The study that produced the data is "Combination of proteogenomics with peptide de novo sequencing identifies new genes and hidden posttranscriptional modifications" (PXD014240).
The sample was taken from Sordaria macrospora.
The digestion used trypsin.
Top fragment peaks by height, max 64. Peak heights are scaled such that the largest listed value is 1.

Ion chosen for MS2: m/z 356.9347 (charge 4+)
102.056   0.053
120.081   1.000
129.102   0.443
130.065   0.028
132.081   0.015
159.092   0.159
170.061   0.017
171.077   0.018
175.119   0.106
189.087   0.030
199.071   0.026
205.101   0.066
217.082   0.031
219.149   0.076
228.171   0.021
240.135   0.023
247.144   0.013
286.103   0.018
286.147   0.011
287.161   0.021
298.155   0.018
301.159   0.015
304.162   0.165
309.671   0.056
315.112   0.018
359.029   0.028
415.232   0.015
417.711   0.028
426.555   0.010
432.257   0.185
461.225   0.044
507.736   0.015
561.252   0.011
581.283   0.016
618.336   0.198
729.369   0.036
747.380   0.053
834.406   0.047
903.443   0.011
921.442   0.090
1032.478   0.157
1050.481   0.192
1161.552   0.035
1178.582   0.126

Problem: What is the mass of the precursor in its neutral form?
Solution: That works out to 1423.710 Da: (m/z − 1.00728) × 4.

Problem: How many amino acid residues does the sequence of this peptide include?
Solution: It has 11 residues.

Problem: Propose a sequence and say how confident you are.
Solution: FVKESSEWKER
Match probability: 0.99
Alternatives: none

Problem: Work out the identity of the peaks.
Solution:
- 175.119: y1+
- 304.162: y2+
- 432.257: y3+
- 618.336: y4+
- 309.671: y4++
- 747.380: y5+
- 834.406: y6+
- 417.711: y6++
- 921.442: y7+
- 461.225: y7++
- 1050.481: y8+
- 1178.582: y9+
- 426.555: y10+++
- 247.144: b2+
- 415.232: y3-NH3+
- 301.159: y4-NH3++
- 729.369: y5-H2O+
- 1032.478: y8-H2O+
- 1161.552: y9-NH3+
- 581.283: y9-NH3++
- 219.149: a2+
- 189.087: int(ES-CO)
- 199.071: int(ES-H2O)
- 217.082: int(ES)
- 228.171: int(VK)
- 102.056: E immonium
- 120.081: F immonium
- 159.092: W immonium

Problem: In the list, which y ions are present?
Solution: y1, y2, y3, y4, y5, y6, y7, y8, y9 and y10.

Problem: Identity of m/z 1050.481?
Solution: m/z 1050.481 corresponds to y8+, i.e. the last 8 residues (ESSEWKER), charge 1+.